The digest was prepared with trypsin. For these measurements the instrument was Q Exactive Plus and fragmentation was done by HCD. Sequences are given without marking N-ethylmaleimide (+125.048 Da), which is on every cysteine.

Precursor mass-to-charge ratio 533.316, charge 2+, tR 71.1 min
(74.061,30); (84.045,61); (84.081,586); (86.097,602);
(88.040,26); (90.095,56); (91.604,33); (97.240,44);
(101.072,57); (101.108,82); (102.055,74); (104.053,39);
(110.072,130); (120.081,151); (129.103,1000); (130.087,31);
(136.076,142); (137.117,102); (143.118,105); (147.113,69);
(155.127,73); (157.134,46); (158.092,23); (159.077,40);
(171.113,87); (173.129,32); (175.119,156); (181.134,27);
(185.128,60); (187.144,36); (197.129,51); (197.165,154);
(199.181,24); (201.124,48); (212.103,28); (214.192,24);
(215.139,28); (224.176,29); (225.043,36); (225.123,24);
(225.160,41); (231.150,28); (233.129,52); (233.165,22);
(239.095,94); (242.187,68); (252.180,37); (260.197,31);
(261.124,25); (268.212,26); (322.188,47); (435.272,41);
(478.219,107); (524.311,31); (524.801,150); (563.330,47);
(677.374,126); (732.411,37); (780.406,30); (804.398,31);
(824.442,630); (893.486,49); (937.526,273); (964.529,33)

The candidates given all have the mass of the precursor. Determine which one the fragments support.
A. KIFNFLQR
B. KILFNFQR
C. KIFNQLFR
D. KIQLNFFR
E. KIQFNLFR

Candidate C: KIFNQLFR. Matching b and y ions: 6 for A, 4 for B, 8 for C, 5 for D and 6 for E.

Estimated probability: 0.99
Ions assigned: 84.05 imm. Q-NH3, 84.08 imm. K-NH3, 86.10 imm. L/I, 101.07 imm. Q, 101.11 a1, 120.08 imm. F, 158.09 y1-NH3, 175.12 y1, 214.19 a2, 224.18 b2-H2O, 225.16 b2-NH3, 242.19 b2, 322.19 y2, 435.27 y3, 524.31 prec-H2O++, 524.80 prec-NH3++, 563.33 y4, 677.37 y5, 824.44 y6, 937.53 y7